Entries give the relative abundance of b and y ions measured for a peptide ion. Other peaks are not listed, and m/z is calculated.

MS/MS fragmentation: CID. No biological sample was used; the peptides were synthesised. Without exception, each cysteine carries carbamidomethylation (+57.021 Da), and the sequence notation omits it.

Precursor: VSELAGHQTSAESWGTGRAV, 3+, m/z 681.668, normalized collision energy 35
928.948 : 100 y18(2+)
560.315 : 82 y6
742.344 : 64 b14(2+)
649.305 : 42 b13(2+)
821.379 : 38 b16(2+)
770.855 : 28 b15(2+)
402.246 : 24 y4
503.294 : 20 y5
743.855 : 20 y14(2+)
746.394 : 16 y7
605.789 : 13 b12(2+)
772.366 : 12 y15(2+)
822.410 : 12 b8
833.426 : 8 y8
849.890 : 8 b17(2+)
541.267 : 6 b11(2+)
611.297 : 6 y12(2+)
807.885 : 6 y16(2+)
373.701 : 5 y7(2+)
1210.570 : 5 b12
417.217 : 4 y8(2+)
517.257 : 4 y10(2+)
345.224 : 3 y3
962.469 : 3 y9
1297.602 : 3 b13
429.234 : 2 b4
462.233 : 2 b9(2+)
500.271 : 2 b5
505.749 : 2 b10(2+)
923.458 : 2 b9
972.464 : 2 y19(2+)
1081.527 : 2 b11
316.150 : 1 b3
557.293 : 1 b6

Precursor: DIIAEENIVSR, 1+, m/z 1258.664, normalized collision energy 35
1143.637 : 100 y10
588.346 : 23 y5
717.389 : 21 y6
898.452 : 10 b8
785.368 : 5 b7
1030.553 : 5 y9
917.469 : 4 y8
671.325 : 3 b6
474.303 : 2 y4
542.282 : 2 b5
846.432 : 2 y7
997.520 : 2 b9
413.239 : 1 b4

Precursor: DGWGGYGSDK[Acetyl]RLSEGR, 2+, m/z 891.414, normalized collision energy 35
833.900 : 100 y15(2+)
1550.687 : 4 b14
561.299 : 2 y5
805.390 : 2 y14(2+)
448.215 : 1 y4
712.350 : 1 y13(2+)
780.295 : 1 b8

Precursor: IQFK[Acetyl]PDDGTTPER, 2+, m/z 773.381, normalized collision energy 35
987.438 : 100 y9
559.324 : 27 b4
1304.612 : 27 y11
652.810 : 20 y11(2+)
1157.543 : 11 y10
401.214 : 10 y3
660.331 : 9 y6
1145.547 : 7 b10
389.218 : 6 b3
242.150 : 5 b2
502.262 : 5 y4
886.430 : 5 b7
716.839 : 3 y12(2+)
579.275 : 2 y10(2+)
1044.500 : 2 b9
890.385 : 1 y8
1371.643 : 1 b12

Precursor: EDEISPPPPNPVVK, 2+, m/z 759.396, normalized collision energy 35
944.556 : 100 y9
572.840 : 30 y11(2+)
750.451 : 28 y7
574.235 : 24 b5
556.345 : 23 y5
1031.588 : 23 y10
472.782 : 19 y9(2+)
516.298 : 17 y10(2+)
1076.490 : 15 b10
847.504 : 10 y8
442.302 : 9 y4
671.288 : 9 b6
345.250 : 8 y3
374.119 : 8 b3
424.255 : 7 y8(2+)
653.398 : 5 y6
1371.679 : 5 b13
245.077 : 4 b2
375.729 : 4 y7(2+)
487.203 : 4 b4
694.875 : 4 y13(2+)
637.361 : 3 y12(2+)
1273.715 : 3 y12
865.394 : 2 b8
1144.672 : 2 y11
1173.542 : 2 b11